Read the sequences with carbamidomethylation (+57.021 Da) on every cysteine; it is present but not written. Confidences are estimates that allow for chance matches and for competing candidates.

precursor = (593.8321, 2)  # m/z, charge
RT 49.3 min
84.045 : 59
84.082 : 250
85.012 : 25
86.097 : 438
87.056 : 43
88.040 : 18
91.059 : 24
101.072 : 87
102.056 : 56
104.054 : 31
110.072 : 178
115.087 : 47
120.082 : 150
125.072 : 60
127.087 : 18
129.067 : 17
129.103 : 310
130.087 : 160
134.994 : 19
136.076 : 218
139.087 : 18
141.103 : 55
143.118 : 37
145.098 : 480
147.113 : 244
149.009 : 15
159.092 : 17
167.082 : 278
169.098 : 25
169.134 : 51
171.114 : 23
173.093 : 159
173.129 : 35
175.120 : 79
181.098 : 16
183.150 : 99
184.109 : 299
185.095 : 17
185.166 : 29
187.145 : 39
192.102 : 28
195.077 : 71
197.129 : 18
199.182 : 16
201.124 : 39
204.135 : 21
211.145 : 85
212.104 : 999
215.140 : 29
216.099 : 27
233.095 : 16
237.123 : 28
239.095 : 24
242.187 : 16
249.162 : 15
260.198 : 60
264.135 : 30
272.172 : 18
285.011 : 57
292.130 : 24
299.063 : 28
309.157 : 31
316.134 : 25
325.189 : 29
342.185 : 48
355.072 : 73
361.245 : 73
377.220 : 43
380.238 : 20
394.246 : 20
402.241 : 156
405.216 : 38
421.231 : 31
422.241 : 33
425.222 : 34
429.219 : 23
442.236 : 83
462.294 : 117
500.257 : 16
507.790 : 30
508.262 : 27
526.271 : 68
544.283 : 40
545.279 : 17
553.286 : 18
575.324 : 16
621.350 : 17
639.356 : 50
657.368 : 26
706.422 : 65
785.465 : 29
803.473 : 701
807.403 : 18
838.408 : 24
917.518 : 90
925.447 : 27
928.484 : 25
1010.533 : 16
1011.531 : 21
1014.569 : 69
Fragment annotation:
mz,ion
147.113,y1 +K
260.198,y2 +L
361.245,y3 +T
462.294,y4 +T
706.422,y6 +IM
803.473,y7 +P
402.241,y7++
917.518,y8 +N
1014.569,y9 +P
507.790,y9++
173.093,b2 +TA
129.103,y1-H2O
130.087,y1-NH3
242.187,y2-H2O
575.324,y5-H2O
785.465,y7-H2O
145.098,a2
309.157,int(PNP)
325.189,int(NPI)
342.185,int(PIM)
422.241,int(PNPI)
544.283,int(PIMTT)
553.286,int(PNPIM)
657.368,int(PIMTTL)
84.082,K-NH3 immonium
86.097,L/I immonium
87.056,N immonium
104.054,M immonium
Assignment: TAPNPIMTTLK, probability 99%
Modifications: none | Formula: C52H91N13O16S | Error: +5.8 ppm | Intensity explained: 46% | Bond coverage: 8 of 10 | From protein: NADP-reducing hydrogenase subunit HndC (nuoF, Q1PW49) | Taxon: Kuenenia stuttgartiensis | Precursor neutral mass: 1185.650 Da

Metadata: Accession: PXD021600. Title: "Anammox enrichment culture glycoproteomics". Organisms in this study: Candidatus Kuenenia stuttgartensis and Candidatus Brocadia sapporoensis. Sample conditions: material: enrichment culture biomass. The proteins were cleaved with trypsin. Precursors were fragmented using HCD; instrument: Q Exactive.